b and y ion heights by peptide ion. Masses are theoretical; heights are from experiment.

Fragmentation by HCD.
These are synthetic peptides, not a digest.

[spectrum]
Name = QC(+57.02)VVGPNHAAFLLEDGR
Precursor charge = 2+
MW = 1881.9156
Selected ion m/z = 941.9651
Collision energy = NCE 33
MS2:
175.119: 168 [y1]
232.140: 750 [y2]
289.096: 381 [b2]
347.167: 201 [y3]
388.165: 350 [b3]
476.210: 126 [y4]
564.793: 87 [y10^2]
589.294: 200 [y5]
670.341: 113 [y12^2]
698.852: 366 [y13^2]
702.378: 139 [y6]
748.386: 215 [y14^2]
797.920: 78 [y15^2]
849.446: 260 [y7]
877.936: 54 [y16^2]
920.484: 498 [y8]
963.447: 42 [b9]
991.521: 523 [y9]
1128.580: 228 [y10]
1242.623: 96 [y11]
1339.675: 480 [y12]
1396.697: 999 [y13]
1495.765: 348 [y14]
1594.834: 133 [y15]

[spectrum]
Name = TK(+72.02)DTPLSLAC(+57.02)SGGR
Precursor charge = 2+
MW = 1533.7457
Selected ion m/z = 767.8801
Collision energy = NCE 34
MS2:
175.119: 999 [y1]
289.162: 178 [y3]
302.171: 579 [b2]
376.194: 101 [y4]
417.198: 393 [b3]
999.536: 449 [b9]

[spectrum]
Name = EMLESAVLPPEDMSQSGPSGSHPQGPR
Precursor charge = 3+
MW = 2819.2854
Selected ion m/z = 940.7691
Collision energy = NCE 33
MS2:
175.119: 15 [y1]
261.090: 85 [b2]
272.172: 9 [y2]
329.193: 22 [y3]
374.174: 37 [b3]
503.217: 20 [b4]
554.305: 142 [y5]
582.281: 8 [y12^2]
590.249: 8 [b5]
661.286: 35 [b6]
691.363: 33 [y6]
755.347: 17 [y15^2]
760.355: 64 [b7]
778.395: 13 [y7]
812.860: 16 [y16^2]
835.417: 14 [y8]
873.439: 8 [b8]
877.382: 30 [y17^2]
922.449: 33 [y9]
925.908: 102 [y18^2]
974.434: 999 [y19^2]
1019.502: 56 [y10]
1030.976: 95 [y20^2]
1076.523: 71 [y11]
1080.511: 8 [y21^2]
1116.029: 9 [y22^2]
1159.545: 17 [y23^2]
1163.555: 80 [y12]
1246.557: 79 [b24^2]
1291.614: 31 [y13]
1311.614: 27 [b12]
1378.646: 37 [y14]
1509.686: 30 [y15]
1624.713: 15 [y16]
1850.809: 24 [y18]
1947.861: 25 [y19]

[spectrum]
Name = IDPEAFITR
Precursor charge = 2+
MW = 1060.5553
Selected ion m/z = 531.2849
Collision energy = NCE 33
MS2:
175.119: 85 [y1]
229.118: 152 [b2]
268.663: 6 [y4^2]
276.167: 70 [y2]
326.171: 3 [b3]
389.251: 130 [y3]
417.229: 909 [y7^2]
455.214: 2 [b4]
474.743: 17 [y8^2]
526.251: 6 [b5]
536.319: 310 [y4]
607.356: 999 [y5]
673.319: 5 [b6]
736.399: 657 [y6]
833.452: 879 [y7]
887.451: 1 [b8]
948.479: 106 [y8]

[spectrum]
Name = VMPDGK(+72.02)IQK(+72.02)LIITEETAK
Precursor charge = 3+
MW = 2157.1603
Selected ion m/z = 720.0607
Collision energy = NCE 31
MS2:
147.113: 281 [y1]
218.150: 126 [y2]
231.116: 365 [b2]
319.198: 92 [y3]
350.670: 109 [b6^2]
500.217: 114 [b5]
571.300: 144 [b9^2]
577.283: 202 [y5]
678.330: 602 [y6]
700.333: 118 [b6]
791.415: 999 [y7]
904.499: 343 [y8]
916.007: 55 [y15^2]
920.492: 76 [b15^2]
941.476: 103 [b8]
964.533: 88 [y16^2]
1017.583: 209 [y9]
1141.592: 38 [b9]
1217.699: 10 [y10]
1254.676: 28 [b10]
1345.757: 8 [y11]
1658.958: 40 [y13]

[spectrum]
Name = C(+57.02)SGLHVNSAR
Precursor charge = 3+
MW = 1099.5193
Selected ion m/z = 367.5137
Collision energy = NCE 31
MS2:
175.119: 999 [y1]
246.156: 103 [y2]
248.070: 195 [b2]
273.653: 62 [y5^2]
278.121: 170 [b5^2]
305.091: 95 [b3]
333.188: 189 [y3]
342.183: 629 [y6^2]
398.725: 125 [y7^2]
427.236: 616 [y8^2]
447.231: 839 [y4]
470.752: 658 [y9^2]
546.299: 795 [y5]
555.234: 106 [b5]
654.303: 24 [b6]
683.358: 133 [y6]

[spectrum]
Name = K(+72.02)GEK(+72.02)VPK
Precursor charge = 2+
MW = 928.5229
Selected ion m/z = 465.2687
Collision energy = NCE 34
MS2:
147.113: 160 [y1]
244.166: 999 [y2]
258.145: 136 [b2]
294.155: 11 [b4^2]
343.234: 95 [y3]
387.187: 650 [b3]
543.350: 77 [y4]
587.304: 297 [b4]
672.393: 99 [y5]
686.372: 93 [b5]
729.414: 397 [y6]
783.425: 6 [b6]

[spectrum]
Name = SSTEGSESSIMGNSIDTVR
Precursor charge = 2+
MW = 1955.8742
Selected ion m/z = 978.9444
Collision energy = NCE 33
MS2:
175.071: 44 [b2]
175.119: 358 [y1]
274.187: 83 [y2]
276.119: 51 [b3]
375.235: 305 [y3]
462.183: 35 [b5]
490.262: 185 [y4]
603.346: 62 [y5]
678.258: 61 [b7]
690.378: 160 [y6]
804.421: 113 [y7]
861.442: 843 [y8]
992.483: 999 [y9]
1105.567: 336 [y10]
1192.599: 334 [y11]
1279.631: 615 [y12]
1408.674: 226 [y13]
1495.706: 121 [y14]
1552.727: 266 [y15]

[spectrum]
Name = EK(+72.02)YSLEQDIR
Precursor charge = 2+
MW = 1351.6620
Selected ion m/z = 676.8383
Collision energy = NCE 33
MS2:
175.119: 208 [y1]
288.203: 517 [y2]
330.166: 265 [b2]
403.230: 109 [y3]
493.229: 72 [b3]
531.289: 172 [y4]
612.317: 7 [y9^2]
660.331: 323 [y5]
773.415: 252 [y6]
860.447: 775 [y7]
1023.511: 999 [y8]
1223.627: 8 [y9]